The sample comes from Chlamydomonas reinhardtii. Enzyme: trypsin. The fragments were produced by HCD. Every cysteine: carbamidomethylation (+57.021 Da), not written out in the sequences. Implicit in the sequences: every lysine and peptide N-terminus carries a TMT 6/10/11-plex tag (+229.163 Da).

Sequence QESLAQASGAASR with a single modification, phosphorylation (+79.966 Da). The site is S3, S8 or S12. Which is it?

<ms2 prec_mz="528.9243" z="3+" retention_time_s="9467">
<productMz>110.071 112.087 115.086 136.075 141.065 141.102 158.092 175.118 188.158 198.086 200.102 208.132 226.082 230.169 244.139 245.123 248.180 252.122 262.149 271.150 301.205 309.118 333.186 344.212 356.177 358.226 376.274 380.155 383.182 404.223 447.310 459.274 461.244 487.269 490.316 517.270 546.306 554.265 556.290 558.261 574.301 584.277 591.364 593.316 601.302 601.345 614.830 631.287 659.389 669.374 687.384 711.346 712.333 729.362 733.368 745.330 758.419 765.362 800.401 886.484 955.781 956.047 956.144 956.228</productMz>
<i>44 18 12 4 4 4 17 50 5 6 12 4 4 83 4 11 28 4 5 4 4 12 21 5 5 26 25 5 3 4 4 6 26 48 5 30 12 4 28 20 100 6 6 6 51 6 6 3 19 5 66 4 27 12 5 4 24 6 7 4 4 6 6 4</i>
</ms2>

The peptide is QESLAQAS[+79.9663]GAASR, with the modification on S8. S8 fits y2 at 262.149, y3 at 333.186 and y5 at 461.244; the alternative, S12, fails to. S8 fits b3 at 574.301, b4 at 687.384 and b5 at 758.419; the alternative, S3, fails to.

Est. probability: 99%
Fragment ions: 112.087 -> imm. R-NH3, 158.092 -> y1-NH3, 175.118 -> y1, 200.102 -> AQ internal, 230.169 -> whole tag, 244.139 -> y2-H2O, 245.123 -> y2-NH3, 262.149 -> y2, 333.186 -> y3, 358.226 -> b1, 404.223 -> y4, 459.274 -> a2, 461.244 -> y5, 487.269 -> b2, 546.306 -> a3, 556.290 -> b3-H2O, 574.301 -> b3, 601.302 -> y7-H3PO4, 659.389 -> a4, 669.374 -> b4-H2O, 687.384 -> b4, 729.362 -> y8-H3PO4, 758.419 -> b5, 800.401 -> y9-H3PO4, 886.484 -> b6